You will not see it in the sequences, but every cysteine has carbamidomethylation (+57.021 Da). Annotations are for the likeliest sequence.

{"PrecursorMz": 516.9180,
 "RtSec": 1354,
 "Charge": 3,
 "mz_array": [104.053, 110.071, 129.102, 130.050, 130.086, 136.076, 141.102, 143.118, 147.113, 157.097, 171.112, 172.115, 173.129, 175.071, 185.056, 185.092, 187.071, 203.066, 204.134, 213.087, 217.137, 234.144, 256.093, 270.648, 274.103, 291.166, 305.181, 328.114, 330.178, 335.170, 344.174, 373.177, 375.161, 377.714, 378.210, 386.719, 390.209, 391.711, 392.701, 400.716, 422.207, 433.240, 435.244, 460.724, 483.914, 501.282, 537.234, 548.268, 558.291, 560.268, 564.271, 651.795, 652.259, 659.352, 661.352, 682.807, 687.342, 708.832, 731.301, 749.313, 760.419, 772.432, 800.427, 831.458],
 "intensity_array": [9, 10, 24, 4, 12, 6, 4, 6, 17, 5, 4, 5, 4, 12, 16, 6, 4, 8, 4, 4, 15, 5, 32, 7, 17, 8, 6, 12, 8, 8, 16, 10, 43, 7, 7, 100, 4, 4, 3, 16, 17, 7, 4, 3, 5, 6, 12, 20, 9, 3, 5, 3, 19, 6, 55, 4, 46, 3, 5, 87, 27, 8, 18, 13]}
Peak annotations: 147.113 is y1+; 234.144 is y2+; 291.166 is y3+; 422.207 is y4+; 537.234 is y5+; 652.259 is y6+; 749.313 is y7+; 375.161 is y7++; 501.282 is b4+; 687.342 is b6+; 344.174 is b6++; 800.427 is b7+; 400.716 is b7++; 564.271 is b10++; 129.102 is y1-H2O+; 130.086 is y1-NH3+; 731.301 is y7-H2O+; 270.648 is b5-H2O++; 335.170 is b6-H2O++; 391.711 is b7-H2O++; 772.432 is a7+; 185.092 is PD-CO internal; 187.071 is GE internal; 213.087 is PD internal; 328.114 is PDD internal; 104.053 is imm M
Best hit: TRDKGEIPDDMGSK 99%
Modifications: none | Formula: C62H105N19O25S | Intensity explained: 47% | Bonds covered: 9 of 13 | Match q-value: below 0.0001 | Protein: Disks large homolog 1 (DLG1, Q12959) | Location: 664-677 | Taxon: Homo sapiens | Observed mass: 1547.732 Da

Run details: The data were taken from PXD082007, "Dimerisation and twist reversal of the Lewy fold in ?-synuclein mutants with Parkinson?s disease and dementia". Source species: Homo sapiens. The sample: material: brain; extract: sarkosyl-insoluble fraction; clinical group: Parkinson's disease; method: label-free LC-MS/MS, Q Exactive Plus. enzyme=trypsin. Peptides were fragmented with HCD.